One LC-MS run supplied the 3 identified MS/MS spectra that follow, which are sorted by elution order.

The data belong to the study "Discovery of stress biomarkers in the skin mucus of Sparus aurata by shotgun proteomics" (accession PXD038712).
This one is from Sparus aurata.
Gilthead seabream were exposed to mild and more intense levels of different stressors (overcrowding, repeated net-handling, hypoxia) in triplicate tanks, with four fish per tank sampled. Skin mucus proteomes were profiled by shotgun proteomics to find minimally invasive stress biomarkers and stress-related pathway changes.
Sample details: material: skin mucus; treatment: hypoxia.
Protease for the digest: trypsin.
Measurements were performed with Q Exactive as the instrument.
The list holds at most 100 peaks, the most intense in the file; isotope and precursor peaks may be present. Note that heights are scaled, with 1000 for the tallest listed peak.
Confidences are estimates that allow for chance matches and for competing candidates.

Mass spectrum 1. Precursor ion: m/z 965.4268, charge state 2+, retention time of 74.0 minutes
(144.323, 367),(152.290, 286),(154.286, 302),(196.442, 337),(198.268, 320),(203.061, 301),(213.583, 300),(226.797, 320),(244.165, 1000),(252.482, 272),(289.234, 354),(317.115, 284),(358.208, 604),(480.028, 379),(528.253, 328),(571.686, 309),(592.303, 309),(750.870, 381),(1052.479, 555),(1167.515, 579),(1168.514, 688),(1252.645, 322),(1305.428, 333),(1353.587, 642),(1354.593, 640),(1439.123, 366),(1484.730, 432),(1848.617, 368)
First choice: ISQM(+15.99)TWDSNFC(+57.02)SVNPK
Match confidence: fairly high
Peak labels: y_2 = 244.165 | y_3 = 358.208 | y_9 = 1052.479 | y_10 = 1167.515 | y_10 isotope = 1168.514 | y_11 = 1353.587 | y_11 isotope = 1354.593

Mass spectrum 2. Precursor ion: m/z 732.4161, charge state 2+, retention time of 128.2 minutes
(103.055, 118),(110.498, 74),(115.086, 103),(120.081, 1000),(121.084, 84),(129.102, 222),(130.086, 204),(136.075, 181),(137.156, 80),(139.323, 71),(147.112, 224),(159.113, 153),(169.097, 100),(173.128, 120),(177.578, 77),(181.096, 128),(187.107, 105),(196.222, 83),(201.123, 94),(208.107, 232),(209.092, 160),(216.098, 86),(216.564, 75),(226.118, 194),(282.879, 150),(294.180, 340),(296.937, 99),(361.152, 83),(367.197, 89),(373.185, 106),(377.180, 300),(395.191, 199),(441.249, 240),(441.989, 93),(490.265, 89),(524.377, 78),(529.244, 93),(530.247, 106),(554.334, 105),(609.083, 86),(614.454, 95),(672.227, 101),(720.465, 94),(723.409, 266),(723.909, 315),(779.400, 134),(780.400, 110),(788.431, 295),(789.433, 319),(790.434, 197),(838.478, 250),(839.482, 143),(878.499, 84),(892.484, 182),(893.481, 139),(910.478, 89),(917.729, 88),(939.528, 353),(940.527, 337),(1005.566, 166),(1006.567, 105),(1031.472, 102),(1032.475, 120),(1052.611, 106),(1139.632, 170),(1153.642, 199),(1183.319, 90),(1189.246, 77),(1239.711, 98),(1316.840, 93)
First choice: QPVSLTGNLLFFK
Match confidence: high
Peak labels: imm. F = 120.081 | imm. F isotope = 121.084 | y_1-H2O = 129.102 | y_1-NH3 = 130.086 | y_1 = 147.112 | int(VS-CO) = 159.113 | int(VS-H2O) = 169.097 | int(SL-CO) = 173.128 | int(VS) = 187.107 | int(SL) = 201.123 | b_2-H2O = 208.107 | b_2-NH3 = 209.092 | b_2 = 226.118 | y_2 = 294.180 | b_4-NH3 = 395.191 | y_3 = 441.249 | y_4 = 554.334 | p-H2O^2 = 723.409 | p-H2O^2 isotope = 723.909 | b_8-H2O = 779.400 | b_8-H2O isotope = 780.400 | y_7 = 838.478 | y_7 isotope = 839.482 | b_9-H2O = 892.484 | b_9-H2O isotope = 893.481 | y_8 = 939.528 | y_8 isotope = 940.527 | b_10-H2O = 1005.566 | b_10-H2O isotope = 1006.567 | y_9 = 1052.611

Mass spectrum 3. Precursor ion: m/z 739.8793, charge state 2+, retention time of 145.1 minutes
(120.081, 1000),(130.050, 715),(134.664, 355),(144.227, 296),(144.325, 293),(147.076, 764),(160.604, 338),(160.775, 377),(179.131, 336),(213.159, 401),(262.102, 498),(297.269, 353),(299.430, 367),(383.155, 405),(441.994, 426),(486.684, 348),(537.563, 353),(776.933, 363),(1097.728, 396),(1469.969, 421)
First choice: VILGNDLPTFFDQ
Match confidence: fairly high
Peak labels: imm. F = 120.081 | y_1-NH3 = 130.050 | y_1 = 147.076 | b_2 = 213.159 | y_2 = 262.102